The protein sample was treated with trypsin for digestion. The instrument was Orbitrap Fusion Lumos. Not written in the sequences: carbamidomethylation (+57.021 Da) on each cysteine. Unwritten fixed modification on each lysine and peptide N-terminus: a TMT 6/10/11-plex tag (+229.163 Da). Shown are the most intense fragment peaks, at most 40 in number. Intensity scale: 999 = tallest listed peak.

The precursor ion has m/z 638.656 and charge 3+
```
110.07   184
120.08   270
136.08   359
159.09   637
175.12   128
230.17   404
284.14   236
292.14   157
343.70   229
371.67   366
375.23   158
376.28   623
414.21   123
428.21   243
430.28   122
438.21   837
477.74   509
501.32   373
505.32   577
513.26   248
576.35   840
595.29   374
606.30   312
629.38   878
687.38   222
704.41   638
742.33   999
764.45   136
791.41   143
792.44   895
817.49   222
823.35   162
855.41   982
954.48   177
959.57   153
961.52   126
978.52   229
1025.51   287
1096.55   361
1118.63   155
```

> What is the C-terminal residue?
Residue: glutamine (Q).

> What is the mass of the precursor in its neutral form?
Result 1912.946 Da; calc: (m/z − 1.00728) × 3.

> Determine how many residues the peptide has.
15 amino acid residues.

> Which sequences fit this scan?
SIAQYWLGCPAPGHQ
Match confidence: very high, 99%

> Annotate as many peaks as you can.
284.14 (y2), 438.21 (y4), 606.30 (y6), 823.35 (y8), 430.28 (b2), 501.32 (b3), 629.38 (b4), 792.44 (b5), 978.52 (b6), 764.45 (a5), 292.14 (int. PGH), 110.07 (imm. H), 136.08 (imm. Y), 159.09 (imm. W), 230.17 (tag ion)
Another precursor seems to contribute: YSDM(+15.99)IVAAIQAEK, charge 3, m/z 638.35; its peaks: 376.28 (y1), 505.32 (y2), 576.35 (y3), 595.29 (b3), 704.41 (y4), 742.33 (b4), 817.49 (y5), 855.41 (b5), 954.48 (b6), 959.57 (y7), 1025.51 (b7), 1096.55 (b8)